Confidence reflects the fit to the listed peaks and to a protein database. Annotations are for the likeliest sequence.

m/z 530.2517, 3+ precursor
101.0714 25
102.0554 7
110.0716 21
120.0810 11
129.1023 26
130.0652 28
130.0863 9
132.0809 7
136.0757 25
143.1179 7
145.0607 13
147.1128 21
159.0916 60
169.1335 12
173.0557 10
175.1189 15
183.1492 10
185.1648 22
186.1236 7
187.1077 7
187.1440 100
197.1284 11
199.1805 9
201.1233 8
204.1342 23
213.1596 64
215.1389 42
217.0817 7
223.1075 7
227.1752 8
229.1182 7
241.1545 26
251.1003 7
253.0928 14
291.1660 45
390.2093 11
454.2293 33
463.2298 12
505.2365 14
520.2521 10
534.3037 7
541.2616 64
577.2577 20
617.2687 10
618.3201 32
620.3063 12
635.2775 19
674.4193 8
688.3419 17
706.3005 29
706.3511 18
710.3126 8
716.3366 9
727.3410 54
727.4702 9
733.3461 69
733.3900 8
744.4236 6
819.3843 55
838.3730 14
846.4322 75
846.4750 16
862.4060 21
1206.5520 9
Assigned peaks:
* 541.2616 = y5
* 159.0916 = imm(W)
* 727.3410 = y6
* 291.1660 = y3
* 454.2293 = y4
* 129.1023 = y1-H2O
* 136.0757 = imm(Y)
* 101.0714 = imm(Q)
* 204.1342 = y2
* 862.4060 = b8
* 147.1128 = y1
* 110.0716 = imm(H)
* 635.2775 = b6
* 838.3730 = y7-NH3
* 145.0607 = a2
* 463.2298 = int PIHD
* 617.2687 = b6-H2O
* 520.2521 = b5
* 173.0557 = b2
* 1206.5520 = y10
* 130.0863 = y1-NH3
* 716.3366 = b7-H2O
* 710.3126 = y6-NH3
* 187.1077 = y2-NH3
* 186.1236 = y2-H2O
What it could be:
#1 DGPIHDVQWSYSGK - very strong
Modified residues: none
Elemental formula: C71H101N19O23
Monoisotopic mass: 1587.7318 Da
Mass error: +0.9 ppm
Matched intensity: 40%
Bond coverage: 10 of 13
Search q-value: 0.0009
Observed mass: 1587.733 Da

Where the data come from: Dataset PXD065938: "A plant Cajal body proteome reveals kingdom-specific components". The analysed material came from Nicotiana benthamiana. Recorded for this sample: material: leaf; extract: streptavidin-enriched biotinylated proteins; treatment: biotin labelling; method: Q Exactive HF, top7; pooled peak list. Peptides were produced with trypsin as the protease. The software merged each recognised isotope cluster into one peak at charge 1.